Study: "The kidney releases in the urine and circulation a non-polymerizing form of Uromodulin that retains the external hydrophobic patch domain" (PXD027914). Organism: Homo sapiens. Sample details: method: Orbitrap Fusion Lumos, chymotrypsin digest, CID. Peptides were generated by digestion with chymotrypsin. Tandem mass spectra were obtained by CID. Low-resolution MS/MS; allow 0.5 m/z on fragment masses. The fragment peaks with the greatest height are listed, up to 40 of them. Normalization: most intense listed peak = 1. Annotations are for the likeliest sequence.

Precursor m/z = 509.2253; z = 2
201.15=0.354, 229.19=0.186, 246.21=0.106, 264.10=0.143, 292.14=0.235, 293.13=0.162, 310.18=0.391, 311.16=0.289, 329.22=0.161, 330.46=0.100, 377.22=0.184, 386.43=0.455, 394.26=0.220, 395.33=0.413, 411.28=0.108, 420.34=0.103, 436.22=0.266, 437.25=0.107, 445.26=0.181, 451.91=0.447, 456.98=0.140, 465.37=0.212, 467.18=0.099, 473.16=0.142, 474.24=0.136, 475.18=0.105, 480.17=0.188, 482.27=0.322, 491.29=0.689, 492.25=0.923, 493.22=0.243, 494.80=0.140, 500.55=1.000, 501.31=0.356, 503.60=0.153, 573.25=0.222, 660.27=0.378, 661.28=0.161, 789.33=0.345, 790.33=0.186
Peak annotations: y3 = 436.22 | y4 = 573.25 | y5 = 660.27 | y6 = 789.33 | y6++ = 395.33 | y7++ = 451.91 | b2 = 229.19 | b4 = 445.26 | b7++ = 420.34 | a2 = 201.15 | p-H2O++ = 500.55 | y3 isotope = 437.25 | y5 isotope = 661.28 | y6 isotope = 790.33
Call: DIESHRTC(cam)
Certainty: 99%
Chemical formula: C39H64N14O16S
Matched intensity: 40%
Bond coverage: 6 of 7
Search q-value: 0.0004
Protein match: Cubilin (CUBN, O60494)
Organism: Homo sapiens
Measured neutral mass: 1016.436 Da
Peptide ends: one end was not made by the enzyme
Residues the ladder does not order: R6-T7